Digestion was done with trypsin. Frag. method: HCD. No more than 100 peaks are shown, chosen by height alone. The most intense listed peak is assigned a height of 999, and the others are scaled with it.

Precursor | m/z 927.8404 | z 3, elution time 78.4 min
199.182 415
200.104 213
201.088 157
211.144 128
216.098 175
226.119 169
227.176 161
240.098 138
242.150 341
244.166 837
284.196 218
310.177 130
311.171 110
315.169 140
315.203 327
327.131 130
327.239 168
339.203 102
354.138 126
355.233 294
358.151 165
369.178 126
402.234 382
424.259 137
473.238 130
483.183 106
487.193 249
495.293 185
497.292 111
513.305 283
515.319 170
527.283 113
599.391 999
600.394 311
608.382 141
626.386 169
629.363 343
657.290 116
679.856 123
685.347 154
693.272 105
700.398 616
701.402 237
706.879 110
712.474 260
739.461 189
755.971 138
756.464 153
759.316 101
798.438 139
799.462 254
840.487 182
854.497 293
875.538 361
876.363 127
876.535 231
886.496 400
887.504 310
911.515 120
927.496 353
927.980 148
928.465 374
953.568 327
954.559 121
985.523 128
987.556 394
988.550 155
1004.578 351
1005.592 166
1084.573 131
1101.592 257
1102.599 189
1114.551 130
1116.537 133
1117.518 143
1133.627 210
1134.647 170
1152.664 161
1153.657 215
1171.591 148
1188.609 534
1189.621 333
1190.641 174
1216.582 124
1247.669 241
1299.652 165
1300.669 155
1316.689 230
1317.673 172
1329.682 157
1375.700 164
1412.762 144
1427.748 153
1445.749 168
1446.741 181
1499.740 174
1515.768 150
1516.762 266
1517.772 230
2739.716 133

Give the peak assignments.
[(244.166, "y2 +PK"), (315.203, "y3 +A"), (402.234, "y4 +S"), (515.319, "y5 +L"), (629.363, "y6 +N"), (700.398, "y7 +A"), (799.462, "y8 +V"), (886.496, "y9 +S"), (987.556, "y10 +T"), (1101.592, "y11 +N"), (1188.609, "y12 +S"), (1316.689, "y13 +Q"), (1516.762, "y15 +AE"), (227.176, "b2 +LL"), (284.196, "b3 +G"), (355.233, "b4 +A"), (626.386, "b7 +LSA"), (854.497, "b9 +LD"), (953.568, "b10 +V"), (1152.664, "b12 +AQ"), (1084.573, "y11-NH3"), (1171.591, "y12-NH3"), (1299.652, "y13-NH3"), (1499.740, "y15-NH3"), (608.382, "b7-H2O"), (1134.647, "b12-H2O"), (199.182, "a2"), (327.239, "a4"), (200.104, "AQ internal"), (201.088, "AE internal"), (216.098, "QS internal"), (242.150, "QI internal"), (315.169, "NLS internal"), (701.402, "y7+i"), (887.504, "y9+i"), (1102.599, "y11+i"), (1153.657, "b12+i"), (1189.621, "y12+i"), (1517.772, "y15+i")]

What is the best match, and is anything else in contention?
- LLGALSALDVAQIAEQSNTSVANLSAPK 99%

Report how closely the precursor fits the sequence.
Using the theoretical m/z of 927.8379, one obtains an error of +2.7 ppm.

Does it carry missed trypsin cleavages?
Zero.

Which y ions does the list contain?
y2, y3, y4, y5, y6, y7, y8, y9, y10, y11, y12, y13 and y15.